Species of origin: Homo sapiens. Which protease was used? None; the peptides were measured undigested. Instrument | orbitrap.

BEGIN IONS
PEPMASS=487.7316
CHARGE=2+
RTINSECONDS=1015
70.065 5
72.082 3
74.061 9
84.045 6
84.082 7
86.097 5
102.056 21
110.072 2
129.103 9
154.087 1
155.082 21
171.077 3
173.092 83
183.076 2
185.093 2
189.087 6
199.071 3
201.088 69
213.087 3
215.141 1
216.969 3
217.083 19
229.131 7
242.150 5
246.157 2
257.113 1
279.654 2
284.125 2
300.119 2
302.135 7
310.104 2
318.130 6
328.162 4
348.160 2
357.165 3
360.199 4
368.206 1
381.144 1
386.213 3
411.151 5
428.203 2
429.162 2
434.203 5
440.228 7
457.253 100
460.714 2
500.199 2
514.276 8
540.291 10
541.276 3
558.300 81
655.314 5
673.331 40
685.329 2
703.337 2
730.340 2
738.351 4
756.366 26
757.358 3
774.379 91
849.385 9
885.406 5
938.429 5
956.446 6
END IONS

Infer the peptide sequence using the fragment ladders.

A precursor at m/z 487.7316 with charge 2+ means a neutral mass of 973.449 Da.

Stepping through the y ions from the C-terminus, beginning from water plus a proton (19.018):
y2 246.157: +227.139 = a gap that may be A + R, or L/I + N, or Q + V (this step gives no order)
y3 360.199: +114.042 = N
y4 457.253: +97.054 = P
y5 558.300: +101.047 = T
y6 673.331: +115.031 = D
y7 774.379: +101.048 = T
Delta (MH+ - last y): 200.08 = a gap that may be A + E, or C + P (this step gives no order)

With a proton (1.007) as the starting point, the b ladder from the N-terminus reads:
b2 201.088: +200.081 = a gap that may be A + E, or C + P (this step gives no order)
b3 302.135: +101.047 = T
b ion 885.406: +583.271 = a gap of unknown composition
Difference between MH+ less water and the last b ion: 71.04 = A

Given the precursor mass, the b ion at 885.406 and the y ion at 246.157 break bonds that are 156.10 apart: R

Reading, N- to C-terminus: <gap 200.081>TDTPNRA (unresolved stretches are given as masses).

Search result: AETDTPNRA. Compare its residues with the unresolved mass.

Gap 200.081 -> AE (200.080)
Calculated mass 973.446 Da; observed 973.449 Da.

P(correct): 0.99
Fragment annotation: y4 = 457.253, y7 = 774.379, a2 = 173.092, y5 = 558.300, b2 = 201.088, y6 = 673.331, y7-H2O = 756.366, imm(E) = 102.056, int TD = 217.083, y5-H2O = 540.291, imm(T) = 74.061, y4²⁺ = 229.131, b3 = 302.135, y4-NH3 = 440.228, imm(E-H2O) = 84.045, int TDT = 318.130, int TD-CO = 189.087, b8-H2O²⁺ = 434.203, imm(P) = 70.065, y6-H2O = 655.314, b8 = 885.406, y6-H2O²⁺ = 328.162, y3 = 360.199, y7-NH3 = 757.358, y5-NH3 = 541.276, int TD-H2O = 199.071, b3-H2O = 284.125, y2 = 246.157, y5²⁺ = 279.654, b5-H2O = 500.199, b2-H2O = 183.076, int TDT-H2O = 300.119, int PNR = 368.206